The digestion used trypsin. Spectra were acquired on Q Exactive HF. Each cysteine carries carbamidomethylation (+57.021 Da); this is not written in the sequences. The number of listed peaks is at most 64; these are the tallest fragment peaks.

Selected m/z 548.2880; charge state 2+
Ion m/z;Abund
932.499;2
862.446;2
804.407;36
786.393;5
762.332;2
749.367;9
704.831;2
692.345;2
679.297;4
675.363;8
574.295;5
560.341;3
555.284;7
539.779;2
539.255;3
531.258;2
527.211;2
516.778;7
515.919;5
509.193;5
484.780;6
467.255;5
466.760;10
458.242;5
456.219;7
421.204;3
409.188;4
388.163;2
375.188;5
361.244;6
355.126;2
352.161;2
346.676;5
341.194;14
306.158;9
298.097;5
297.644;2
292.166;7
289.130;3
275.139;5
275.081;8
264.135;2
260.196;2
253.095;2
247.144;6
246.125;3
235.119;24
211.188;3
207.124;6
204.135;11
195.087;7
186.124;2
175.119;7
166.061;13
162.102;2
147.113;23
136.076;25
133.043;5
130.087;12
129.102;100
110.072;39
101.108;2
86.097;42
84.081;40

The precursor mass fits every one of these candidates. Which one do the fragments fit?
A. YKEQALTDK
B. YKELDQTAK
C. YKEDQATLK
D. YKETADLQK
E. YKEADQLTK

C fits best. b and y ions matched: 8 for A, 7 for B, 10 for C, 7 for D and 8 for E.

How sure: firm
Matched peaks:
mz,ion
84.08,imm K-NH3
86.10,imm L/I
101.11,imm K
129.10,y1-H2O
130.09,y1-NH3
136.08,imm Y
147.11,y1
260.20,y2
275.14,b2-NH3
292.17,b2
361.24,y3
421.20,b3
458.24,y8-NH3 2+
466.76,y8 2+
539.78,prec-NH3 2+
560.34,y5
675.36,y6
786.39,y7-H2O
804.41,y7
932.50,y8